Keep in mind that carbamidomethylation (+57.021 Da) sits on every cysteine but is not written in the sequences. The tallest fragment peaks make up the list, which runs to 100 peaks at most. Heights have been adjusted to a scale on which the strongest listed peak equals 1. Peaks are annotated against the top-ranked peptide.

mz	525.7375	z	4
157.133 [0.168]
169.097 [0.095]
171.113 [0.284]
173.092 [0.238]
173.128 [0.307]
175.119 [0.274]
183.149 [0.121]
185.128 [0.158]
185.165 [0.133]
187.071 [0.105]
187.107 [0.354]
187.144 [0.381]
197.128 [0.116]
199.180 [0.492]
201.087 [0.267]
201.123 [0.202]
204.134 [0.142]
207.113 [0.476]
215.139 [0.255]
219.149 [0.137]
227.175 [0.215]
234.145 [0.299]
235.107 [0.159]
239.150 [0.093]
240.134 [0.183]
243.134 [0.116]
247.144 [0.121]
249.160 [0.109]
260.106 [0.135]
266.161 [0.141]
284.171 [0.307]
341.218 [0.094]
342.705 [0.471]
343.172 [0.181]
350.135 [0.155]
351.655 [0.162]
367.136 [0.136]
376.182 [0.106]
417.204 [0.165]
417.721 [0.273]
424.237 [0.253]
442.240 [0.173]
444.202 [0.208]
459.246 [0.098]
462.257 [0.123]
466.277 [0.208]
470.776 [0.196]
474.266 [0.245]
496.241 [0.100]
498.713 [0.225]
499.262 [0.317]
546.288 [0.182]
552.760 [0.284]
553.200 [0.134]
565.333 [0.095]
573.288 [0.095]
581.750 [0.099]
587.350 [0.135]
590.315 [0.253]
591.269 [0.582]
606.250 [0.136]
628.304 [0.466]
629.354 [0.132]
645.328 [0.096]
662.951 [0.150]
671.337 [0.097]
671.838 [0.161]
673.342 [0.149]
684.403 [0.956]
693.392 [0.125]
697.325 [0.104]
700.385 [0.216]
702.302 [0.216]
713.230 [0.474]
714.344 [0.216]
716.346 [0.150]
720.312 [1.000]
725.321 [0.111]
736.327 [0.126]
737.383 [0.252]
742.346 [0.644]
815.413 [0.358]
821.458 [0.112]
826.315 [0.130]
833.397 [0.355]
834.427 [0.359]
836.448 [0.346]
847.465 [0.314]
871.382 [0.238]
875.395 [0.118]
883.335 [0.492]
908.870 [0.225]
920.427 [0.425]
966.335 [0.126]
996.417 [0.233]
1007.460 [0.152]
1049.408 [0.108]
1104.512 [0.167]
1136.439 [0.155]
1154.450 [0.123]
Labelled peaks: y2 +HK (284.171) | y3 +C (444.202) | y4 +F (591.269) | y5 +E (720.312) | y6 +I (833.397) | y6(2+) (417.204) | y7 +S (920.427) | y8 +S (1007.460) | y9 +P (1104.512) | y9(2+) (552.760) | y16(3+) (606.250) | y18(3+) +GI (662.951) | b2 +LG (171.113) | b10 (996.417) | b10(2+) (498.713) | y2-18 (266.161) | y5-18 (702.302) | y5-18(2+) (351.655) | b12-18(2+) (581.750) | int. HGGD (367.136)
ID: LGICGEHGGDPSSIEFCHK
Certainty: 99%
Lower-ranked matches: none
PTMs: only the fixed ones
Formula: C88H134N26O30S2
Monoisotopic mass: 2098.9201 Da
Matched intensity: 24%
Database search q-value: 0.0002
Measured neutral mass: 2098.921 Da
Order not fixed by the main ion series: C4-D10, H18-K19

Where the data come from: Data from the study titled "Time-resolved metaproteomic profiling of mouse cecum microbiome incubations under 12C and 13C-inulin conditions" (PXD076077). Mouse cecal microbial communities were incubated anaerobically in diluted medium with inulin, either unlabeled or uniformly 13C-labeled, to trace substrate assimilation into proteins by proteomic stable isotope probing. Samples were taken over a 24-hour time course (0–24 h) with biological replicates and analysed by label-free metaproteomics. Proteins were subjected to digestion with trypsin. Tandem mass spectra were obtained on Orbitrap Fusion by means of HCD fragmentation.